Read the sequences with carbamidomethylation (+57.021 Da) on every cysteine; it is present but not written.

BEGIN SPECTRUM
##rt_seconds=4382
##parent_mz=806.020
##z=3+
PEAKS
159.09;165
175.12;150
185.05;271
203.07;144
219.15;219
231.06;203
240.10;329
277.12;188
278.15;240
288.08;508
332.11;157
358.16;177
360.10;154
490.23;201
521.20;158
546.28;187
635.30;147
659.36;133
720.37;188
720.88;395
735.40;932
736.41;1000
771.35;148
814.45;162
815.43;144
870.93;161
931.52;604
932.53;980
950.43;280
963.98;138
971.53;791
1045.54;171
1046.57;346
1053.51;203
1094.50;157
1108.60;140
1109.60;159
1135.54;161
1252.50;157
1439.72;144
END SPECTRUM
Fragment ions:
ion	m/z
Imm-W	159.09
a2	203.07
b2	231.06
y2	278.15
b3	332.11
y5	635.30
y7	950.43
y9	1135.54
Best match: DDTDDEIAKYDGKWEVEEMK [90%]
PTMs: none
Monoisotopic mass: 2415.0424 Da
Intensity explained: 13%
Source protein: Calnexin (CANX, P27824)
Protein positions: 91-110
Residues whose order the peaks leave open: D4-D11, G12-K13, W14-E15, V16-E18, M19-K20

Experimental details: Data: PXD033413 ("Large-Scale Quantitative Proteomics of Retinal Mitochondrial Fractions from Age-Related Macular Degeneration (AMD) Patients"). The material is from Homo sapiens. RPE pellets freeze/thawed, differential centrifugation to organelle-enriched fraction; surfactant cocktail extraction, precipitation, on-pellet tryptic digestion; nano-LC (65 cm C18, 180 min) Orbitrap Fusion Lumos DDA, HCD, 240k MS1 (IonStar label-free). Recorded for this sample: material: retinal pigment epithelium, organelle-enriched fraction; clinical group: no AMD (Minnesota Grading System stage 1). Proteins were cut into peptides with trypsin. Instrument | Orbitrap Fusion Lumos.